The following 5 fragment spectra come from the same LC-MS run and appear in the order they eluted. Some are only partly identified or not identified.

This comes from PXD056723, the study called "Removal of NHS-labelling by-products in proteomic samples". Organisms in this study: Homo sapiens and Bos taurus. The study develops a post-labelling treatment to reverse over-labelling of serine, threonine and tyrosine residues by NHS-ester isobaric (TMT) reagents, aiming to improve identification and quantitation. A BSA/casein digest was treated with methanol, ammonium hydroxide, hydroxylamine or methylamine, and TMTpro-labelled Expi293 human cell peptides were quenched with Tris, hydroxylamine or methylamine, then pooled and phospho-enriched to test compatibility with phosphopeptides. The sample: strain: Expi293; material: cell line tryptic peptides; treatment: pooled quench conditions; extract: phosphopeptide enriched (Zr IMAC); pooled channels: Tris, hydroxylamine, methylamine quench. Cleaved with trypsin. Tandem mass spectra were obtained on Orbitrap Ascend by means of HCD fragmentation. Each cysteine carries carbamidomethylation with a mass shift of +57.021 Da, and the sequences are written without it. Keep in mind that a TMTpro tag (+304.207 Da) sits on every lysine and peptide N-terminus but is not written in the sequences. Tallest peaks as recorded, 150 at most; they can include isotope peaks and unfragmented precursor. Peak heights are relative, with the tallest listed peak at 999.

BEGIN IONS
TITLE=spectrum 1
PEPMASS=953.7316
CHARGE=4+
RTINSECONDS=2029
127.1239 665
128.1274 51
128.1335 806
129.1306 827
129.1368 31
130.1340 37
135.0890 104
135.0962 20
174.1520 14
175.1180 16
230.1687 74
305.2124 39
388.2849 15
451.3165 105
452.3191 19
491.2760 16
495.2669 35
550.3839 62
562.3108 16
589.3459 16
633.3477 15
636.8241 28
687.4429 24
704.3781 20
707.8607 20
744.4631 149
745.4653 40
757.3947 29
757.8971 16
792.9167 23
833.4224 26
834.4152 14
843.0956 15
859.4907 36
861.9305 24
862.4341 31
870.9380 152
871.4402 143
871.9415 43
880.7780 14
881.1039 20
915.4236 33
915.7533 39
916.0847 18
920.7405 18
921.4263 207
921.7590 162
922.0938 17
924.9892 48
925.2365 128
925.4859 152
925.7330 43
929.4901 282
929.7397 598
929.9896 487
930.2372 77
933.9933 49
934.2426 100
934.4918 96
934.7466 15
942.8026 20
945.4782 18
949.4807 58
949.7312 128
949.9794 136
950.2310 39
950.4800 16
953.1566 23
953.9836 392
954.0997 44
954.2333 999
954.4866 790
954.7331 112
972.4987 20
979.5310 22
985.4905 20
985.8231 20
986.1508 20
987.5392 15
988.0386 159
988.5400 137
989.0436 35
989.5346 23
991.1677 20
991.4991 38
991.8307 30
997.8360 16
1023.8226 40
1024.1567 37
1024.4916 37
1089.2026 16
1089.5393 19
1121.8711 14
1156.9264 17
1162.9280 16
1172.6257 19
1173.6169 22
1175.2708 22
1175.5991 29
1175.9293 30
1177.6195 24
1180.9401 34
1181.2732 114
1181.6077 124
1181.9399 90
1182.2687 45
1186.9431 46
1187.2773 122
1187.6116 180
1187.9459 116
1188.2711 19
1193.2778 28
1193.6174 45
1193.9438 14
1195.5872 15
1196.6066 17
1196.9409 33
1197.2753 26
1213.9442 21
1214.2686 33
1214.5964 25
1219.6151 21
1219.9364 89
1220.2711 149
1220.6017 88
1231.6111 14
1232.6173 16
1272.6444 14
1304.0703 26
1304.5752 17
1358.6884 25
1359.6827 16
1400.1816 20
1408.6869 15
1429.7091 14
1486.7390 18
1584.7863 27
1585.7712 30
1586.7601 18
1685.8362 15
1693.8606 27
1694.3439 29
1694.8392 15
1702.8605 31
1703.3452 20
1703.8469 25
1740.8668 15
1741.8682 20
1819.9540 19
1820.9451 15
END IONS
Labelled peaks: {"451.3165": "y1", "550.3839": "y2", "687.4429": "y3", "744.4631": "y4", "987.5392": "y6", "1172.6257": "y8", "491.2760": "b2", "562.3108": "b3", "633.3477": "b4", "704.3781": "b5", "833.4224": "b6", "495.2669": "b7^2+", "1272.6444": "b10", "636.8241": "b10^2+", "707.8607": "b12^2+", "757.3947": "b13^2+", "792.9167": "b14^2+", "880.7780": "b21^3+", "972.4987": "b7-NH3", "1740.8668": "b16-H3PO4", "870.9380": "b16-H3PO4^2+", "1219.6151": "b19-NH3^2+", "949.4807": "precursor-NH3^4+", "305.2124": "tag ion", "127.1239": "reporter", "128.1274": "reporter", "128.1335": "reporter", "129.1306": "reporter", "129.1368": "reporter", "130.1340": "reporter", "452.3191": "y1 iso1", "745.4653": "y4 iso1", "757.8971": "b13^2+ iso1", "871.4402": "b16-H3PO4^2+ iso1", "871.9415": "b16-H3PO4^2+ iso2", "949.7312": "precursor-NH3^4+ iso1", "949.9794": "precursor-NH3^4+ iso2", "950.2310": "precursor-NH3^4+ iso3", "1741.8682": "b16-H3PO4 iso1"}
Candidates, best first:
* GEAAAERPGEAAVASS[Phospho]PSKANGQENGHVK [0.85]
* GEAAAERPGEAAVAS[Phospho]SPSKANGQENGHVK [0.10]
The peaks do not settle the modification site.
Mods: phosphorylation on S16 | Precursor neutral mass: 3810.897 Da

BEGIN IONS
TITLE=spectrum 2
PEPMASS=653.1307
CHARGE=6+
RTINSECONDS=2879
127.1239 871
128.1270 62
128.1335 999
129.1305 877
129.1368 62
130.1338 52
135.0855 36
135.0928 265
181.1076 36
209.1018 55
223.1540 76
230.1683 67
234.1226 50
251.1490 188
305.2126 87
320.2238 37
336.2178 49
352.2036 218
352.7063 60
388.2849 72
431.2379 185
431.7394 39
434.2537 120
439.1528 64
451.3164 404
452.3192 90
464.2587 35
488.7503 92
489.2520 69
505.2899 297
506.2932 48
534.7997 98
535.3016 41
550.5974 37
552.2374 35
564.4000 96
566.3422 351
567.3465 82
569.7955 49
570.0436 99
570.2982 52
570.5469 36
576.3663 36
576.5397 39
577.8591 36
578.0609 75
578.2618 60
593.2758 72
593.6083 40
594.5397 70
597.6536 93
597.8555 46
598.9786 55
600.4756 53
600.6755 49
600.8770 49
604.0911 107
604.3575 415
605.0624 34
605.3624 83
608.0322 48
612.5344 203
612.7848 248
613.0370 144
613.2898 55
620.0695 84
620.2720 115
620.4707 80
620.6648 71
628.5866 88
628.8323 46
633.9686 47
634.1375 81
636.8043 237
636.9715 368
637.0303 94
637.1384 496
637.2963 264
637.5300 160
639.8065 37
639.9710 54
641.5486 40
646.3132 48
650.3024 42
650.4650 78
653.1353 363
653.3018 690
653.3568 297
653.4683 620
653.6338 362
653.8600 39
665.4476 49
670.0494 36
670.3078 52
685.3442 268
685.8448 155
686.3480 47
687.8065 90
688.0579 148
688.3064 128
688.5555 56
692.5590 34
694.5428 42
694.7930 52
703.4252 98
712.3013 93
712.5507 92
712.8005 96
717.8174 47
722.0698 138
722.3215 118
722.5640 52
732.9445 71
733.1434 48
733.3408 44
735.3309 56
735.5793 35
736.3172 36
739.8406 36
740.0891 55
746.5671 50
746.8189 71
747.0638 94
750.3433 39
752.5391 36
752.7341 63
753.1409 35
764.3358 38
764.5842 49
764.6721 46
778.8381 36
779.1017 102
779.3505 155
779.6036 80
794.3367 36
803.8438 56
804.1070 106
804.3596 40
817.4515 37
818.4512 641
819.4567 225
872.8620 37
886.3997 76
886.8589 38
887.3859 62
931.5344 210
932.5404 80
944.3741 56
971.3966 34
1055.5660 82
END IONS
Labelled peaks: {"451.3164": "y1", "566.3422": "y2", "352.2036": "y3^2+", "431.2379": "y5^2+", "488.7503": "y6^2+", "593.2758": "y13^3+", "887.3859": "y20^3+", "434.2537": "b1", "505.2899": "b2", "604.3575": "b3", "703.4252": "b4", "818.4512": "b5", "931.5344": "b6", "534.7997": "b7^2+", "685.3442": "b10^2+", "576.3663": "a3", "636.8043": "precursor-H3PO4^6+", "650.3024": "precursor-NH3^6+", "653.1353": "precursor^6+", "439.1528": "int HADD", "305.2126": "tag ion", "127.1239": "reporter", "128.1270": "reporter", "128.1335": "reporter", "129.1305": "reporter", "129.1368": "reporter", "130.1338": "reporter", "352.7063": "y3^2+ iso1", "431.7394": "y5^2+ iso1", "452.3192": "y1 iso1", "489.2520": "y6^2+ iso1", "506.2932": "b2 iso1", "535.3016": "b7^2+ iso1", "567.3465": "y2 iso1", "593.6083": "y13^3+ iso1", "605.3624": "b3 iso1", "636.9715": "precursor-H3PO4^6+ iso1", "637.1384": "precursor-H3PO4^6+ iso2", "650.4650": "precursor-NH3^6+ iso1", "653.3018": "precursor^6+ iso1", "653.4683": "precursor^6+ iso2", "653.6338": "precursor^6+ iso3", "685.8448": "b10^2+ iso1", "686.3480": "b10^2+ iso2", "819.4567": "b5 iso1", "932.5404": "b6 iso1"}
Candidates, best first:
* EAVVDLHADDSRIS[Phospho]EDETERNGDDGTHDK [0.45]
* EAVVDLHADDS[Phospho]RISEDETERNGDDGTHDK [0.40]
* EAVVDLHADDSRISEDET[Phospho]ERNGDDGTHDK [0.15]
The peaks do not settle the modification site.
Precursor neutral mass: 3912.741 Da

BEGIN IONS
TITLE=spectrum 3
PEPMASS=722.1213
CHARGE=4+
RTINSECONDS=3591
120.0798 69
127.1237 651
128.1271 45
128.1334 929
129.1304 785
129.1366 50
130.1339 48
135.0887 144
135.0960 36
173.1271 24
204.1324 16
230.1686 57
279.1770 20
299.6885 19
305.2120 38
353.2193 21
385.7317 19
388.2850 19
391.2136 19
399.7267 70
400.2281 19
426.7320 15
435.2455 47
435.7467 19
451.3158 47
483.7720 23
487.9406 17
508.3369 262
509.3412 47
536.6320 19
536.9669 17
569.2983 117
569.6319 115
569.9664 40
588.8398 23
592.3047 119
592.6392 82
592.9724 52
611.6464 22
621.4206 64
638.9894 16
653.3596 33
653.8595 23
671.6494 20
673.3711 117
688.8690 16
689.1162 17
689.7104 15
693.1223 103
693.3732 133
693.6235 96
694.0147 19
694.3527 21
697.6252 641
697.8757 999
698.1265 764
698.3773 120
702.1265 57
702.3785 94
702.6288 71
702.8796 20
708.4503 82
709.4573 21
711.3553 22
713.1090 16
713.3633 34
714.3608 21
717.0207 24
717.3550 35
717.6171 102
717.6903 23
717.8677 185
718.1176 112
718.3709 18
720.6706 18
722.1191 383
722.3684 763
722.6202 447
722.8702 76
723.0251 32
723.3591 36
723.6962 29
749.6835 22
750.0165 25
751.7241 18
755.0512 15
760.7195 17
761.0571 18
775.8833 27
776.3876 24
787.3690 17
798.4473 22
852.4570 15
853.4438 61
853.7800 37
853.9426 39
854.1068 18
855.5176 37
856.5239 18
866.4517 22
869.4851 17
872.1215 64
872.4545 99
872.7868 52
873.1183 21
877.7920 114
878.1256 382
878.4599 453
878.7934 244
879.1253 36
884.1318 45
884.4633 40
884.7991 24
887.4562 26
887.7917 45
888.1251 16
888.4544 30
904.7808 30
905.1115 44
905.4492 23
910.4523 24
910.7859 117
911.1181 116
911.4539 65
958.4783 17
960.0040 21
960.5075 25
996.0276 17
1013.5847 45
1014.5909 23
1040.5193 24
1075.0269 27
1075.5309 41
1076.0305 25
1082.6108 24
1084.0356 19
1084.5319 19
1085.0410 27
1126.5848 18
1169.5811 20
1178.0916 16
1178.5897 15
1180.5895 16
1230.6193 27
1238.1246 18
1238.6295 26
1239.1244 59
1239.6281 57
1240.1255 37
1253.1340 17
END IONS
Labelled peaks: {"451.3158": "y1", "508.3369": "y2", "621.4206": "y3", "708.4503": "y4", "855.5176": "y5", "1013.5847": "y7", "1180.5895": "y8", "299.6885": "b2^2+", "798.4473": "b4", "399.7267": "b4^2+", "869.4851": "b5", "435.2455": "b5^2+", "483.7720": "b6^2+", "588.8398": "b8^2+", "653.3596": "b9^2+", "487.9406": "b10^3+", "853.4438": "b12^2+", "569.2983": "b12^3+", "1082.6108": "y8-H3PO4", "960.0040": "y15-H3PO4^2+", "391.2136": "b4-NH3^2+", "852.4570": "b5-NH3", "426.7320": "b5-NH3^2+", "1040.5193": "b16-H3PO4^2+", "1084.0356": "b17-H3PO4^2+", "697.6252": "precursor-H3PO4^4+", "717.6171": "precursor-H2O^4+", "717.8677": "precursor-NH3^4+", "722.1191": "precursor^4+", "120.0798": "immonium F", "305.2120": "tag ion", "127.1237": "reporter", "128.1271": "reporter", "128.1334": "reporter", "129.1304": "reporter", "129.1366": "reporter", "130.1339": "reporter", "400.2281": "b4^2+ iso1", "435.7467": "b5^2+ iso1", "509.3412": "y2 iso1", "569.6319": "b12^3+ iso1", "569.9664": "b12^3+ iso2", "653.8595": "b9^2+ iso1", "697.8757": "precursor-H3PO4^4+ iso1", "698.1265": "precursor-H3PO4^4+ iso2", "698.3773": "precursor-H3PO4^4+ iso3", "709.4573": "y4 iso1", "718.1176": "precursor-NH3^4+ iso1", "718.3709": "precursor-NH3^4+ iso2", "722.3684": "precursor^4+ iso1", "722.6202": "precursor^4+ iso2", "722.8702": "precursor^4+ iso3", "853.9426": "b12^2+ iso1", "856.5239": "y5 iso1", "960.5075": "y15-H3PO4^2+ iso1", "1014.5909": "y7 iso1", "1084.5319": "b17-H3PO4^2+ iso1", "1085.0410": "b17-H3PO4^2+ iso2"}
Candidates, best first:
* HRAEAPPLEREDS[Phospho]GTFSLGK [0.95]
Mods: phosphorylation on S13 | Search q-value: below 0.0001 | Precursor neutral mass: 2884.456 Da

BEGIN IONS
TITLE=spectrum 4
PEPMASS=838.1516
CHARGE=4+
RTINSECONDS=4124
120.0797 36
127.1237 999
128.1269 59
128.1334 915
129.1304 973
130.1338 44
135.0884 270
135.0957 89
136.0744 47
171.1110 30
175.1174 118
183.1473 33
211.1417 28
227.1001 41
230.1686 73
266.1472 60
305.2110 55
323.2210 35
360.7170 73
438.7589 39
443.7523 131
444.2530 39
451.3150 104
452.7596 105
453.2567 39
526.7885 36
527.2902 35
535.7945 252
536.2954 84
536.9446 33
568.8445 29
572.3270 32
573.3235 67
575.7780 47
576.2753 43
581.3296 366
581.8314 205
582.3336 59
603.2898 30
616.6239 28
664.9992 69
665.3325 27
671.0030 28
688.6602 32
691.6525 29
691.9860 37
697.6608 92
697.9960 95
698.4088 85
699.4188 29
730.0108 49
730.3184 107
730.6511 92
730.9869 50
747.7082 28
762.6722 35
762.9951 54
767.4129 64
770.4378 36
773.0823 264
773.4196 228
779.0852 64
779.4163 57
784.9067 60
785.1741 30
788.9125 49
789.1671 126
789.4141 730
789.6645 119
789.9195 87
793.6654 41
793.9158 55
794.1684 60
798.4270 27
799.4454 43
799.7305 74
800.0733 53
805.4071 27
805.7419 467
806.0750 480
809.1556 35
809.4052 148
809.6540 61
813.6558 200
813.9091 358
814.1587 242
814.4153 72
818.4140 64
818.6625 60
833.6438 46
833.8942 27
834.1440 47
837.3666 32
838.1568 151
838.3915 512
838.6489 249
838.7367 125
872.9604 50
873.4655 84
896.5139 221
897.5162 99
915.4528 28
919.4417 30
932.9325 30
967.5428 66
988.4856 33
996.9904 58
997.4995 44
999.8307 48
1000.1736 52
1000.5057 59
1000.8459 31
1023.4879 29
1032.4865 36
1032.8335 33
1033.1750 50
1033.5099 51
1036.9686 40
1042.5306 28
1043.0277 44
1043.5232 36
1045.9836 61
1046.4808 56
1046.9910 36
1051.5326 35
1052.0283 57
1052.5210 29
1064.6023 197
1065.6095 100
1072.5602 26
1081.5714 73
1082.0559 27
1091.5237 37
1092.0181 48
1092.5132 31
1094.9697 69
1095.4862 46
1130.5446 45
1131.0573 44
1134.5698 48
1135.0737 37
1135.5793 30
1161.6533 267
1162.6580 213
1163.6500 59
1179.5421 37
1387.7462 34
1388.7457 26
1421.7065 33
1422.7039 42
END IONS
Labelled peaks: {"175.1174": "y1", "698.4088": "y6", "896.5139": "y8", "967.5428": "y9", "1064.6023": "y10", "1161.6533": "y11", "581.3296": "y11^2+", "1387.7462": "y13", "1051.5326": "y20^2+", "360.7170": "b4^2+", "1094.9697": "b17^2+", "730.3184": "b17^3+", "762.6722": "b18^3+", "572.3270": "y11-H2O^2+", "1042.5306": "y20-H2O^2+", "1043.0277": "y20-NH3^2+", "1134.5698": "y22-H3PO4^2+", "443.7523": "b6-H3PO4^2+", "575.7780": "b8-H3PO4^2+", "932.9325": "b15-H3PO4^2+", "1045.9836": "b17-H3PO4^2+", "813.6558": "precursor-H3PO4^4+", "833.6438": "precursor-H2O^4+", "833.8942": "precursor-NH3^4+", "838.1568": "precursor^4+", "266.1472": "int PPA", "305.2110": "tag ion", "127.1237": "reporter", "128.1269": "reporter", "128.1334": "reporter", "129.1304": "reporter", "130.1338": "reporter", "444.2530": "b6-H3PO4^2+ iso1", "576.2753": "b8-H3PO4^2+ iso1", "581.8314": "y11^2+ iso1", "582.3336": "y11^2+ iso2", "730.6511": "b17^3+ iso1", "730.9869": "b17^3+ iso2", "813.9091": "precursor-H3PO4^4+ iso1", "814.1587": "precursor-H3PO4^4+ iso2", "814.4153": "precursor-H3PO4^4+ iso3", "834.1440": "precursor-NH3^4+ iso1", "897.5162": "y8 iso1", "1043.5232": "y20-NH3^2+ iso1", "1046.4808": "b17-H3PO4^2+ iso1", "1046.9910": "b17-H3PO4^2+ iso2", "1052.0283": "y20^2+ iso1", "1052.5210": "y20^2+ iso2", "1065.6095": "y10 iso1", "1135.0737": "y22-H3PO4^2+ iso1", "1135.5793": "y22-H3PO4^2+ iso2", "1162.6580": "y11 iso1", "1388.7457": "y13 iso1"}
Candidates, best first:
* SATRPS[Phospho]PS[Phospho]PERSSTGPEPPAPTPLLAER [0.25]
* SATRPS[Phospho]PSPERSS[Phospho]TGPEPPAPTPLLAER [0.15]
* SATRPS[Phospho]PSPERS[Phospho]STGPEPPAPTPLLAER [0.15]
* SATRPSPS[Phospho]PERSS[Phospho]TGPEPPAPTPLLAER [0.10]
* another sequence or form [0.35]
The peaks do not settle the modification site.
Precursor neutral mass: 3348.577 Da

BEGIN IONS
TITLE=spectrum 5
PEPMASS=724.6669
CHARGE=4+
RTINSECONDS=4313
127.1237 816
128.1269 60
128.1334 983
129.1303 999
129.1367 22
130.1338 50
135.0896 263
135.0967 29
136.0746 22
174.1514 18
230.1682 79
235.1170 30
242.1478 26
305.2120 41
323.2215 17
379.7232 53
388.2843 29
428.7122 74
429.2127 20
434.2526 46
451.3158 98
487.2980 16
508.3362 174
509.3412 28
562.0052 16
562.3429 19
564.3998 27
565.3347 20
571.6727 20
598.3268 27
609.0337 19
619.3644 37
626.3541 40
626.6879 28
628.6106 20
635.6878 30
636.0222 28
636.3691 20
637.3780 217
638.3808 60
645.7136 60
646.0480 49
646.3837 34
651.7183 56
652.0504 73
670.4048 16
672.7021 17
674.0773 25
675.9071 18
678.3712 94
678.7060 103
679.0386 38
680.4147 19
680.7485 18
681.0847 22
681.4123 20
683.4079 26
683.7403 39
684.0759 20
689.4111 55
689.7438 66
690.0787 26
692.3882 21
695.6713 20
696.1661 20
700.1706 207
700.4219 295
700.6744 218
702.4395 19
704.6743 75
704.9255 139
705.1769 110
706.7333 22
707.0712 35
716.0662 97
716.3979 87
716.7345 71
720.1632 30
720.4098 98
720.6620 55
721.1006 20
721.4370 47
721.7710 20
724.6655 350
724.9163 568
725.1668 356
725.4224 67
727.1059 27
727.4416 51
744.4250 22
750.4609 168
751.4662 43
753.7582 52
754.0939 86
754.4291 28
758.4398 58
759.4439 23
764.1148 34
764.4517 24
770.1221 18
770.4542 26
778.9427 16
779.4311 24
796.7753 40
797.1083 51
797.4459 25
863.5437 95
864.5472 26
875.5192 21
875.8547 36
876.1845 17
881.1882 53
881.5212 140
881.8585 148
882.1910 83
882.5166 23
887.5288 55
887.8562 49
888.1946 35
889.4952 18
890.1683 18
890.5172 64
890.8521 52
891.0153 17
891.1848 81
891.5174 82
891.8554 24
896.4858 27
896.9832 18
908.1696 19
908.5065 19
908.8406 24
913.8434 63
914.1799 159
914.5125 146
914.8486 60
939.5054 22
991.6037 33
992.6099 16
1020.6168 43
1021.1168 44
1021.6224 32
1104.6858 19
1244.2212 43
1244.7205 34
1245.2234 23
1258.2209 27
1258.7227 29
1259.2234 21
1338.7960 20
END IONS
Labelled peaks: {"451.3158": "y1", "508.3362": "y2", "637.3780": "y3", "750.4609": "y4", "863.5437": "y5", "991.6037": "y6", "1104.6858": "y7", "1338.7960": "y9", "1020.6168": "y13^2+", "434.2526": "b1", "428.7122": "b4^2+", "779.4311": "b8^2+", "896.4858": "b10^2+", "635.6878": "b11^3+", "678.3712": "b12^3+", "716.0662": "b13^3+", "753.7582": "b14^3+", "796.7753": "b15^3+", "619.3644": "y3-H2O", "487.2980": "y6-H2O^2+", "758.4398": "b4-H3PO4", "379.7232": "b4-H3PO4^2+", "700.1706": "precursor-H3PO4^4+", "720.1632": "precursor-H2O^4+", "720.4098": "precursor-NH3^4+", "724.6655": "precursor^4+", "702.4395": "int PTKA", "305.2120": "tag ion", "127.1237": "reporter", "128.1269": "reporter", "128.1334": "reporter", "129.1303": "reporter", "129.1367": "reporter", "130.1338": "reporter", "429.2127": "b4^2+ iso1", "509.3412": "y2 iso1", "636.0222": "b11^3+ iso1", "638.3808": "y3 iso1", "678.7060": "b12^3+ iso1", "679.0386": "b12^3+ iso2", "700.4219": "precursor-H3PO4^4+ iso1", "700.6744": "precursor-H3PO4^4+ iso2", "716.3979": "b13^3+ iso1", "716.7345": "b13^3+ iso2", "720.6620": "precursor-NH3^4+ iso1", "724.9163": "precursor^4+ iso1", "725.1668": "precursor^4+ iso2", "725.4224": "precursor^4+ iso3", "751.4662": "y4 iso1", "754.0939": "b14^3+ iso1", "754.4291": "b14^3+ iso2", "759.4439": "b4-H3PO4 iso1", "797.1083": "b15^3+ iso1", "797.4459": "b15^3+ iso2", "864.5472": "y5 iso1", "896.9832": "b10^2+ iso1", "992.6099": "y6 iso1", "1021.1168": "y13^2+ iso1", "1021.6224": "y13^2+ iso2"}
Candidates, best first:
* EVRS[Phospho]PTKAPHLQLIEGK [0.99]
Mods: phosphorylation on S4 | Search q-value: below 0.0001 | Precursor neutral mass: 2894.638 Da